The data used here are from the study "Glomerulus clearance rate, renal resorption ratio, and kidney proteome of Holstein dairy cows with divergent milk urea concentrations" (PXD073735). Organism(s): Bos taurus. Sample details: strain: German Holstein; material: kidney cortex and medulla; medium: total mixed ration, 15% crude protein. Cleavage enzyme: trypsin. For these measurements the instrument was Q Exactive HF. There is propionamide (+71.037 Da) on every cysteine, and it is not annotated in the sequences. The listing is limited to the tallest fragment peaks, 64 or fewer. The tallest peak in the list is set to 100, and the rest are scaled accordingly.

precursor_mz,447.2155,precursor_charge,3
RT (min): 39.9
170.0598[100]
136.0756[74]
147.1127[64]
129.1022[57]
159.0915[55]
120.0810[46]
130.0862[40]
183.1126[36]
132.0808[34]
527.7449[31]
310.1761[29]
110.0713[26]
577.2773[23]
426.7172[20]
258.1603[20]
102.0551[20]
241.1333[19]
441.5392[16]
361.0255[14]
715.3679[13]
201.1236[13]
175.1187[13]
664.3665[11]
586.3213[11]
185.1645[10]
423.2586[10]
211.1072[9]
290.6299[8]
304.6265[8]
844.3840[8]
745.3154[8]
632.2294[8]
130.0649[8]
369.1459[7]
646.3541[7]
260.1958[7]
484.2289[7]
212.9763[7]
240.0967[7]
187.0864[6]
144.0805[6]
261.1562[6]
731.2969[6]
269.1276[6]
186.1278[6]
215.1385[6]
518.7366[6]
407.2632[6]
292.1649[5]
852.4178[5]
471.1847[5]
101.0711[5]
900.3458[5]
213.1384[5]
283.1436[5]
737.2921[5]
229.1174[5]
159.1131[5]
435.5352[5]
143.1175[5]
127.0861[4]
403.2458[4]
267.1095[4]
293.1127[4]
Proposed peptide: WVSDHEYLYK (0.99)
Mods: none
Share of listed intensity explained: 52%
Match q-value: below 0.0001
Taxon: Bos taurus
Measured neutral mass: 1338.625 Da
Stretches of unproven order: none
Marked peaks: Imm-E 102.06; Imm-H 110.07; y1-H2O 129.10; y1-NH3 130.09; Imm-Y 136.08; y1 147.11; Imm-W 159.09; a2 258.16; int(HE) 267.11; y2-H2O 292.16; int(EY) 293.11; y2 310.18; y3 423.26; y6(2+) 426.72; precursor-NH3(3+) 441.54; y7(2+) 484.23; y8-H2O(2+) 518.74; y8(2+) 527.74; y9(2+) 577.28; y4 586.32; y5 715.37; y6 852.42